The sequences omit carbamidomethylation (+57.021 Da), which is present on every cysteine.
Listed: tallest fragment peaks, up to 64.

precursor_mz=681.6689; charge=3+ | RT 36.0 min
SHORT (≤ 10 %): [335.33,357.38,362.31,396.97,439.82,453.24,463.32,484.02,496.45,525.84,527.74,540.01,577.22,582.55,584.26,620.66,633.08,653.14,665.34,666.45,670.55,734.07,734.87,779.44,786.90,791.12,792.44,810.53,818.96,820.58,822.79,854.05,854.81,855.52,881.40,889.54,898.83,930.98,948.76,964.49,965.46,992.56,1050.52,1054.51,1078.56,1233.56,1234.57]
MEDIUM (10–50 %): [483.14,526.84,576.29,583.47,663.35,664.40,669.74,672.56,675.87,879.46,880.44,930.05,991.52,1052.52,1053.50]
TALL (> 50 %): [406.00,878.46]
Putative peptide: YRLASSLSSLSSDIDDSAR
Certainty: fairly confident, 85%
Also possible: other, doubtful, 15%
Mods: none | Precursor mass error: -3.3 ppm | Intensity explained: 15% | Bonds covered: 0 of 18 | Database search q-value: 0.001 | From protein: Tetratricopeptide repeat domain 6 (Ttc6, G3UYY4) | Location: 187-205 | Observed mass: 2041.985 Da | Order taken from the database: Y1-R19
Labelled peaks: 483.14 is y9(2+) or b9(2+); 583.47 is y11(2+) or b11(2+); 878.46 is y8 or b8; 965.46 is b9 or y9

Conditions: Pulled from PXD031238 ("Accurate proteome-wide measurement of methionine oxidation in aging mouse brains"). The sample under study is from Mus musculus. Sample details: strain: C57BL/6; material: brain cortex. Enzymatic digestion was performed using trypsin. Acquisition details: instrument Orbitrap Fusion Lumos, fragmentation CID. The fragment scans are low resolution (about ±0.5 m/z).